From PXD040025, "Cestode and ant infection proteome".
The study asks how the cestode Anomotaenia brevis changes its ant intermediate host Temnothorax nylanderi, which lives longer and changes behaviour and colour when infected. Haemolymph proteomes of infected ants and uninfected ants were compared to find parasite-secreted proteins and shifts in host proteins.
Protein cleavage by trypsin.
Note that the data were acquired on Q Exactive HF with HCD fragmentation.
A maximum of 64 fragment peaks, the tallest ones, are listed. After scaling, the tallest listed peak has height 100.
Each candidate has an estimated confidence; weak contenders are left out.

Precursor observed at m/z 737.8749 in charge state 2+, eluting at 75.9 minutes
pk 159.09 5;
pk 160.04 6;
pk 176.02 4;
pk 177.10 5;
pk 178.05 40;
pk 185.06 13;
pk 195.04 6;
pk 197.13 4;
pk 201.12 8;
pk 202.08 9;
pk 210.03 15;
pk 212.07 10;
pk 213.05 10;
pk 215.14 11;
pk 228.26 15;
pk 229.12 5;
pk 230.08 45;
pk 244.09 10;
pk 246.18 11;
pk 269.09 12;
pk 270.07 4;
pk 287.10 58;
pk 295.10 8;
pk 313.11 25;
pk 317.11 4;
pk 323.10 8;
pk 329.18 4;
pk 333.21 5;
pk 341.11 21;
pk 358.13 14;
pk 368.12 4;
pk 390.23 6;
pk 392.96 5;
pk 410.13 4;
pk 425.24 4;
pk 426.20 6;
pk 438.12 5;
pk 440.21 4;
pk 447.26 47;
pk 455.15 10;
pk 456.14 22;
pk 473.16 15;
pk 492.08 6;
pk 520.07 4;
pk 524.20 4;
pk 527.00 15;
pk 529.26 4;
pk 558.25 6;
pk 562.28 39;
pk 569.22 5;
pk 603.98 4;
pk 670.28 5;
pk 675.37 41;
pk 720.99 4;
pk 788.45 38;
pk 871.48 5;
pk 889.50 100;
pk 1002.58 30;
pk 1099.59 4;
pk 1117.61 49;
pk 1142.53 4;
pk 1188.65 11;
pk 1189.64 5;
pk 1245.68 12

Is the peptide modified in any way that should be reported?
None.

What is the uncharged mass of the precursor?
1473.735 Da, from (m/z − 1.00728) × 2.

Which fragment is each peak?
246.18 y2+ | 333.21 y3+ | 390.23 y4+ | 447.26 y5+ | 562.28 y6+ | 675.37 y7+ | 788.45 y8+ | 889.50 y9+ | 1002.58 y10+ | 1117.61 y11+ | 1188.65 y12+ | 1245.68 y13+ | 230.08 b2+ | 287.10 b3+ | 358.13 b4+ | 473.16 b5+ | 1142.53 b12+ | 329.18 y7-H2O++ | 871.48 y9-H2O+ | 1099.59 y11-H2O+ | 212.07 b2-H2O+ | 213.05 b2-NH3+ | 269.09 b3-H2O+ | 270.07 b3-NH3+ | 341.11 b4-NH3+ | 455.15 b5-H2O+ | 456.14 b5-NH3+ | 569.22 b6-NH3+ | 670.28 b7-NH3+ | 202.08 a2+ | 197.13 int. IT-H2O | 201.12 int. DI-CO | 215.14 int. IT | 229.12 int. DI | 244.09 int. GAD | 317.11 int. DGGS

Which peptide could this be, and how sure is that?
DNGADITLIDGGSVK
How sure: confident, 98%